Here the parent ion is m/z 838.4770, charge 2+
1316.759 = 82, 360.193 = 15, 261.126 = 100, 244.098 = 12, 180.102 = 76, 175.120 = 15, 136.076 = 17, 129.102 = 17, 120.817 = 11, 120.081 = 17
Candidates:
1. IM[Oxidation]VPSFVNQGIITLK - 0.60
Peak identities:
120.081  immonium F
129.102  y1-H2O
261.126  b2
360.193  b3
1316.759  y12

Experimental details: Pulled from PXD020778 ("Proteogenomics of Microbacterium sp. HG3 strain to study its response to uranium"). Sample from Microbacterium sp. Sample conditions: strain: HG3. Protein cleavage by trypsin. Instrument | Q Exactive HF.